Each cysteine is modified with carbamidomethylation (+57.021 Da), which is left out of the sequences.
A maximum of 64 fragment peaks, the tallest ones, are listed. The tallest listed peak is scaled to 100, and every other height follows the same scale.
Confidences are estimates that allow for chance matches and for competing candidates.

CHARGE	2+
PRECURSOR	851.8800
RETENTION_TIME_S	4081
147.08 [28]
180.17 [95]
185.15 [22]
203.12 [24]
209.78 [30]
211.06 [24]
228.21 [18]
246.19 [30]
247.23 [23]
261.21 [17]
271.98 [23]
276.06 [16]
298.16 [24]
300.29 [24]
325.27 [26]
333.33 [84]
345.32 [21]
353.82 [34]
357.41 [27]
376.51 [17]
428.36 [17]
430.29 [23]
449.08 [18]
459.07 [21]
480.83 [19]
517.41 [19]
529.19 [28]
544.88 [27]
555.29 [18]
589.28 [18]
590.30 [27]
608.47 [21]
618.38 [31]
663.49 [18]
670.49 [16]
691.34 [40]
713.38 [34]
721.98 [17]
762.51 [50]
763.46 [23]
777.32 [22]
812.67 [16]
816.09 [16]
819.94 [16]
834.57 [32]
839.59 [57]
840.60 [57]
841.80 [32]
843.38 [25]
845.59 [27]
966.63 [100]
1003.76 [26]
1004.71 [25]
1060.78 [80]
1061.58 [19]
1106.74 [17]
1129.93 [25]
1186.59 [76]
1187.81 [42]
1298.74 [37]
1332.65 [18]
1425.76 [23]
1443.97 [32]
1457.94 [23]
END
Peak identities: 147.08 y1, 333.33 y2, 691.34 y6, 762.51 y7, 966.63 y9, 1186.59 y11, 721.98 y13 2+, 261.21 b2, 517.41 b4, 430.29 y3-H2O, 1425.76 y13-NH3, 777.32 b7-NH3, 763.46 y7 isotope
Proposed peptide: LM[+15.9949]QQGYGFAGEGDWK
Assignment confidence: 0.99
Theoretical neutral mass: 1701.7457 Da
Mass error: -0.2 ppm
Share of listed intensity explained: 27%
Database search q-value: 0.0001
Residues the ladder does not order: L1-M2, G5-Y6, G7-F8, G10-D13

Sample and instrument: The protease here was trypsin. Fragment ions were generated by HCD. Expect fragment mass errors of up to 0.5 m/z.